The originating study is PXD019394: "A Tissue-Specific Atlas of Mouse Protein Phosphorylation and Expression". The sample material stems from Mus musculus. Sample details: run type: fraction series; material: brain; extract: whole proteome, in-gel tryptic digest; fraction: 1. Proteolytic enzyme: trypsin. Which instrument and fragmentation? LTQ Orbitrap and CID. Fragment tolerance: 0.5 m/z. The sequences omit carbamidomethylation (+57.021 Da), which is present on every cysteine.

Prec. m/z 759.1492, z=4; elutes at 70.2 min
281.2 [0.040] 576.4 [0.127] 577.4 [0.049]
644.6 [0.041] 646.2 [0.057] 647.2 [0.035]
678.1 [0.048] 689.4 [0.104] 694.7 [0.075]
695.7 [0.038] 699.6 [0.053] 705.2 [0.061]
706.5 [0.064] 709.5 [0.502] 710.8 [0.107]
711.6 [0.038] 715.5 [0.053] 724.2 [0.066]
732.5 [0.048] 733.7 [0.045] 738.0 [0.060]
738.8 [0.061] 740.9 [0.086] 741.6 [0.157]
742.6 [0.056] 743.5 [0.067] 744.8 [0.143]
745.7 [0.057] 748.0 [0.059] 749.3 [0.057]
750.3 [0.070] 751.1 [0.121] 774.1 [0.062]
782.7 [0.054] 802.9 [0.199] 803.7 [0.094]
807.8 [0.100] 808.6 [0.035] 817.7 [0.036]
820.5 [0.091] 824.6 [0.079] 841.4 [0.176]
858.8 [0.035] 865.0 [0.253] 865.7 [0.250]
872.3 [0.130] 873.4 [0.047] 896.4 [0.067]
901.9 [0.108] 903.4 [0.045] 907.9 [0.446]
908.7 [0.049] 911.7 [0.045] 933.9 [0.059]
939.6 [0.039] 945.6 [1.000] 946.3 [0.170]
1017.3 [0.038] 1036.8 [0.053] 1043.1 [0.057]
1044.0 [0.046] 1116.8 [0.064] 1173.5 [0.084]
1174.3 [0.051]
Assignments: 576.4 y4, 577.4 y4 M+1, 689.4 y5, 715.5 b7, 741.6 y18(3+), 751.1 y12(2+), 802.9 y20(3+) or y6, 807.8 y13(2+), 820.5 b22(3+), 841.4 y21(3+), 865.0 y22(3+), 872.3 y14(2+), 901.9 y23-H2O(3+) or y23-NH3(3+), 907.9 y23(3+), 945.6 y24(3+), 1116.8 b20(2+), 1173.5 b21(2+)
Candidates, best first:
  TVLQADSPQHDVEILKPVNM[+15.9949]LLCIQR (99%)
Modifications: oxidation on M20; Intensity explained: 49%; Cleavages seen: 12 of 25; From protein: Intermembrane lipid transfer protein VPS13C (Vps13c, Q8BX70)